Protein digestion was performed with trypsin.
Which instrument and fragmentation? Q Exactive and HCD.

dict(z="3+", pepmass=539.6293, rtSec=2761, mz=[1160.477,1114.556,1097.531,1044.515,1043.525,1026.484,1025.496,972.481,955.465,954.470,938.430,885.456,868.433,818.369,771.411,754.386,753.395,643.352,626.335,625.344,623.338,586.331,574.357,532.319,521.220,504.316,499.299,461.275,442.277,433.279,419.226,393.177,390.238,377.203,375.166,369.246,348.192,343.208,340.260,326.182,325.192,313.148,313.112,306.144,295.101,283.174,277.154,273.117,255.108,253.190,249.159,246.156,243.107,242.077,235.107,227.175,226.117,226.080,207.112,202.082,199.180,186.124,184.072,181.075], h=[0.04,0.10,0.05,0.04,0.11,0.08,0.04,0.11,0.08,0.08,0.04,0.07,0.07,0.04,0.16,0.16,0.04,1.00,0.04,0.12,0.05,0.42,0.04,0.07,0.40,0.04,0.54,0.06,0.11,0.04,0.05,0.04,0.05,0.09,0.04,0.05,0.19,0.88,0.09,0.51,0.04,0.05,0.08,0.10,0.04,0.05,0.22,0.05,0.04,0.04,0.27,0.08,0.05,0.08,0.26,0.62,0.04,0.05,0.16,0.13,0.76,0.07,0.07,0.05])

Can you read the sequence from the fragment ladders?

Charge 3+ and m/z 539.6293 put the neutral mass of the precursor at 1615.866 Da.

In the y series, reading runs from the C-terminus and begins at water plus a proton (19.018):
y2 246.156: +227.138 = maybe A + R, or L/I + N, or Q + V; order not shown
y3 343.208: +97.052 = P
y4 442.277: +99.069 = V
y5 499.299: +57.022 = G
y6 586.331: +87.032 = S
y7 643.352: +57.021 = G
y8 771.411: +128.059 = Q
y9 885.456: +114.045 = N
y10 972.481: +87.025 = S
y11 1043.525: +71.044 = A
y12 1114.556: +71.031 = A
What is left from the last y ion to MH+: 502.32 = a gap (residues unknown)

In the b series, reading runs from the N-terminus and begins at a proton (1.007):
b2 227.175: +226.168 = a gap consistent with L/I + L/I
b3 340.260: +113.085 = L/I
b5 574.357: +234.097 = maybe A + Y, or F + S, or H + P; order not shown

Joining the ladders at b 340.260 and y 1114.556: 163.06 = Y

The steps fix [226.168]LYAASNQGSGVP[227.138], where a mass stands for residues that they leave open. Leu and Ile weigh the same, so both are written L.

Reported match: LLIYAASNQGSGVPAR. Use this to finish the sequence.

The gap of 226.168 is LL, calculated 226.168.
The gap of 227.138 is AR, calculated 227.138.
The peptide's calculated mass is 1615.868 Da.

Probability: 99%
Assigned peaks:
643.352  y7
343.208  y3
199.180  a2
227.175  b2
499.299  y5
326.182  y3-17
586.331  y6
249.159  int. IY-28
235.107  int. YA
277.154  int. IY
348.192  int. IYA
754.386  y8-17
771.411  y8
207.112  int. YA-28
202.082  int. SN
625.344  y7-18
972.481  y10
442.277  y4
1043.525  y11
306.144  int. YAA
1114.556  y12
340.260  b3
377.203  y8-18^2
246.156  y2
955.465  y10-17
954.470  y10-18
885.456  y9
184.072  int. SN-18
868.433  y9-17
461.275  int. LIYA
273.117  int. ASN
419.226  int. IYAA
243.107  int. NQ
390.238  int. LIY
1097.531  y12-17
753.395  y8-18
393.177  int. YAAS
255.108  int. ASN-18
574.357  b5